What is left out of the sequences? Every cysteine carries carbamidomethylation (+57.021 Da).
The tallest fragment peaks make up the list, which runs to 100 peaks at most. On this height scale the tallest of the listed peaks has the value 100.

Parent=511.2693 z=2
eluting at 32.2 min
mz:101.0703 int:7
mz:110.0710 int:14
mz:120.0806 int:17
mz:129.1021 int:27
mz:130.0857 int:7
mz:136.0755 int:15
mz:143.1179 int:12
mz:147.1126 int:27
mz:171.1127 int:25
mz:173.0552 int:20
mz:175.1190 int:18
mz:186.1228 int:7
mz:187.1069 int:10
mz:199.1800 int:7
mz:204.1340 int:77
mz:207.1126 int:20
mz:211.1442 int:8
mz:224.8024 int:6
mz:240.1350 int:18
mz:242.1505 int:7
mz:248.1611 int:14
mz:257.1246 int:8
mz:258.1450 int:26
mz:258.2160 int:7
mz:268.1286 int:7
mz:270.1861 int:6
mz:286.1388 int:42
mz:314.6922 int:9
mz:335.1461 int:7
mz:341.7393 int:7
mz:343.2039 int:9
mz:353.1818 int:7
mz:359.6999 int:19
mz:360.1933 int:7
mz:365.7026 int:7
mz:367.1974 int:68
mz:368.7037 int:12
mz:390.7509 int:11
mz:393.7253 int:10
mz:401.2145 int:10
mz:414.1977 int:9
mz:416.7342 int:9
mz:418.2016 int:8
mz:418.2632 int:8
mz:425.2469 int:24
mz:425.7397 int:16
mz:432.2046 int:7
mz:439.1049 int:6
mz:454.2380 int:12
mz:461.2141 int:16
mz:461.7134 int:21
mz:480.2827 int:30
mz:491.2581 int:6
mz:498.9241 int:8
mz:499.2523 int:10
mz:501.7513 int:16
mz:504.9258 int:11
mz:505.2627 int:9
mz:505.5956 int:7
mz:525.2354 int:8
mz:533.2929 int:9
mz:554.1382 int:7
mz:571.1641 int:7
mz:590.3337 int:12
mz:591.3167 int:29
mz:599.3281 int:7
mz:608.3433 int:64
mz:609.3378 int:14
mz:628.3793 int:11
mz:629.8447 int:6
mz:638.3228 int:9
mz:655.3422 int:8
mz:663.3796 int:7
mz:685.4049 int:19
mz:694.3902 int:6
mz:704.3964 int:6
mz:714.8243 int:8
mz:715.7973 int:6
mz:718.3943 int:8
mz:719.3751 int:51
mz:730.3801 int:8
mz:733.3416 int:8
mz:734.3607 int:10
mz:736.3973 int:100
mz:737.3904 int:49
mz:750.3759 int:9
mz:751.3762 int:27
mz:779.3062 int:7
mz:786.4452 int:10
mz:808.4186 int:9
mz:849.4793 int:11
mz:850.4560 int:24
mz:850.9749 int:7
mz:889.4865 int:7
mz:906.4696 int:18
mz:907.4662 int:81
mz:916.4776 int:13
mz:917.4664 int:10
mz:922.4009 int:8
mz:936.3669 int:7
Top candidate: DGLQQLYGK
Match confidence: 99%
Alternatives: none close
Modified residues: none
Chemical formula: C45H72N12O15
Calculated mass: 1020.5240 Da
Explained intensity: 48%
Backbone bonds with an ion: 7 of 8
Fragment ions: 147.1126 [y1] | 204.1340 [y2] | 367.1974 [y3] | 480.2827 [y4] | 608.3433 [y5] | 736.3973 [y6] | 368.7037 [y6(2+)] | 849.4793 [y7] | 425.2469 [y7(2+)] | 173.0552 [b2] | 286.1388 [b3] | 414.1977 [b4] | 655.3422 [b6] | 129.1021 [y1-H2O] | 130.0857 [y1-NH3] | 186.1228 [y2-H2O] | 187.1069 [y2-NH3] | 591.3167 [y5-NH3] | 719.3751 [y6-NH3] | 360.1933 [y6-NH3(2+)] | 416.7342 [y7-NH3(2+)] | 889.4865 [y8-NH3] | 268.1286 [b3-H2O] | 525.2354 [b5-NH3] | 638.3228 [b6-NH3] | 258.1450 [a3] | 143.1179 [int GL-CO] | 171.1127 [int GL] | 242.1505 [int LQ] | 257.1246 [int QQ] | 101.0703 [immonium Q] | 136.0755 [immonium Y]

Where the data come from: Conditions of this sample: run type: standard. The peptide ions were fragmented by HCD. These are synthetic peptides, not a digest.